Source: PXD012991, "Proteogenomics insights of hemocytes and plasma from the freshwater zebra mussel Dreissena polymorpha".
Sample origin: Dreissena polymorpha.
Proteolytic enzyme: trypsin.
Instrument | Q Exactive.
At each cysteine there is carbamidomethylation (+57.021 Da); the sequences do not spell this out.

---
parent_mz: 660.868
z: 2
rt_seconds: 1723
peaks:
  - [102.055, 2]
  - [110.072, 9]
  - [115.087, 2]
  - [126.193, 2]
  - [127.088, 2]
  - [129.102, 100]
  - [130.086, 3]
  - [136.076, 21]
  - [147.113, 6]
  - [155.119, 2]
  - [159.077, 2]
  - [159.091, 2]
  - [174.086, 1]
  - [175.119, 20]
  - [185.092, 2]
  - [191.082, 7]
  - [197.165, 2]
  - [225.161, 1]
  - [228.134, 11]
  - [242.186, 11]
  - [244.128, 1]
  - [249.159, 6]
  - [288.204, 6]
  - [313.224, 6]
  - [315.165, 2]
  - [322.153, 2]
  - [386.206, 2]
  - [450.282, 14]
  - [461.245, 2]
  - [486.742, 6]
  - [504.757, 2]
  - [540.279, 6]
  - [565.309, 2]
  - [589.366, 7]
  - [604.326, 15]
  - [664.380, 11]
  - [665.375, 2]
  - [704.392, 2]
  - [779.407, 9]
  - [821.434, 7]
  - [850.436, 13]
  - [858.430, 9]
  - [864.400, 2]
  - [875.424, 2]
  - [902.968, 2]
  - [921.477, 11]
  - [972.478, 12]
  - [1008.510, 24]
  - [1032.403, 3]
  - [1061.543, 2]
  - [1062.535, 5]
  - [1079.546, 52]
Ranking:
1. IKASAADVDKFR 0.99
PTMs: none; Calculated monoisotopic mass: 1319.7197 Da; Matched intensity: 46%; Backbone bonds with an ion: 10 of 11; Source protein: Phosphoglycerate kinase (DPMN_103136, A0A9D4H9A4); Location: 138-149; Neutral mass: 1319.721 Da; Order not fixed by the main ion series: K10-F11
Assignments: {"159.077": "internal AS", "175.119": "y1", "225.161": "b2-NH3", "242.186": "b2", "244.128": "internal DK", "313.224": "b3", "450.282": "y3", "461.245": "y8++", "504.757": "y9++", "540.279": "y10++", "565.309": "y4", "604.326": "y11++", "664.380": "y5", "779.407": "y6", "850.436": "y7", "921.477": "y8", "1008.510": "y9", "1061.543": "y10-H2O", "1062.535": "y10-NH3", "1079.546": "y10"}